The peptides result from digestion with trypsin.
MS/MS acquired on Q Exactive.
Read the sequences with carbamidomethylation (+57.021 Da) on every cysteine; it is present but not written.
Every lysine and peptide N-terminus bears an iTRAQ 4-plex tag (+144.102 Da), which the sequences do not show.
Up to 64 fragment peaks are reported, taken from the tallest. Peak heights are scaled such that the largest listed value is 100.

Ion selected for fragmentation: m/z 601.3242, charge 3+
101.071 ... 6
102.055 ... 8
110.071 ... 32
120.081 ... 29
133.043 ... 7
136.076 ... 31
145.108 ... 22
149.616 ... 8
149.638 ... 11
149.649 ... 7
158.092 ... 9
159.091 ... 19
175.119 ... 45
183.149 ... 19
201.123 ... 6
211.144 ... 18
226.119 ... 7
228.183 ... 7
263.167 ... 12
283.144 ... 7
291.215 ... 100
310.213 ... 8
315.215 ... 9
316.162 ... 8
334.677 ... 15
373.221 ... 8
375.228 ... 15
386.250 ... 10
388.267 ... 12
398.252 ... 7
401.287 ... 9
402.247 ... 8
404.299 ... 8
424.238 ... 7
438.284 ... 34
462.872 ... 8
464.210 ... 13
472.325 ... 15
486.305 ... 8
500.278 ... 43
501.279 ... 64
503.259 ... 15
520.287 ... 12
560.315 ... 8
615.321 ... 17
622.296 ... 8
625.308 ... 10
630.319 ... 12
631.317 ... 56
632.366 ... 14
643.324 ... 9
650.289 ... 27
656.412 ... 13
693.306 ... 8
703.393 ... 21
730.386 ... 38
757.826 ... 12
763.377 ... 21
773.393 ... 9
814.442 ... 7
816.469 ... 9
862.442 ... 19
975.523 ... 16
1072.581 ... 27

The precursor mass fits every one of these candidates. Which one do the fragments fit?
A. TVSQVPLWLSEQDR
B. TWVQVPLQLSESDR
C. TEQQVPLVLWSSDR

(C)
b and y ions matched in the spectrum: 2 for A, 1 for B and 10 for C.

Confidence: very high, 99%
Marked peaks:
ion	m/z
imm. Q	101.071
imm. E	102.055
tag ion	145.108
y1-NH3	158.092
imm. W	159.091
y1	175.119
int VPL	310.213
y4	464.210
b3	503.259
b4	631.317
y5	650.289
b5	730.386
y6	763.377
y7	862.442
y8	975.523
y9	1072.581